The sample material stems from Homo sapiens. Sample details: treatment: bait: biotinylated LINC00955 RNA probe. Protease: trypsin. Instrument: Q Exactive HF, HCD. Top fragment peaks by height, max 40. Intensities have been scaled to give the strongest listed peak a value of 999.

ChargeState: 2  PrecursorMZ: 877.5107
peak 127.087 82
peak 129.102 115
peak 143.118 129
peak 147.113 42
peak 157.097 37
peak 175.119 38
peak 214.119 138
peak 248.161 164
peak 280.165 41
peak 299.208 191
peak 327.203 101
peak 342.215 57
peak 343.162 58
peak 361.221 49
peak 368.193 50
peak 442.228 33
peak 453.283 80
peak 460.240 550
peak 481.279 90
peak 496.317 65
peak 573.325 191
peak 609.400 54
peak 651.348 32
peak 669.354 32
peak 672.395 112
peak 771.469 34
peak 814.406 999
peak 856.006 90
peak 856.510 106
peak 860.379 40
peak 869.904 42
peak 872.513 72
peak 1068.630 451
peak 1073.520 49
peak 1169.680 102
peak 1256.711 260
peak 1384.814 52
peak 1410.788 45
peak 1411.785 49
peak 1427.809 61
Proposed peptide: GVGIK(+43.01)STPVTVVLPDTK
Confidence: fairly high
Formula: C78H136N20O25
Monoisotopic mass: 1752.9986 Da
Mass error: +4.7 ppm
Intensity explained: 61%
Bond coverage: 13 of 16
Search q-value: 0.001
Precursor neutral mass: 1753.007 Da
Residues the ladder does not order: G1-V2, P8-V9, P14-D15
Matched peaks:
* 460.240 = y4
* 1068.630 = y10
* 1256.711 = y12
* 299.208 = a4
* 573.325 = y5
* 248.161 = y2
* 214.119 = b3
* 129.102 = a2
* 672.395 = y6
* 1169.680 = y11
* 327.203 = b4
* 481.279 = b5-NH3
* 872.513 = y8
* 496.317 = int PVTVV
* 1427.809 = y13
* 342.215 = int GIK(+43.01)
* 609.400 = int PVTVVL
* 1411.785 = y13-NH3 13C
* 1410.788 = y13-NH3
* 147.113 = y1
* 157.097 = b2
* 771.469 = y7
* 442.228 = y4-H2O
* 669.354 = b7-NH3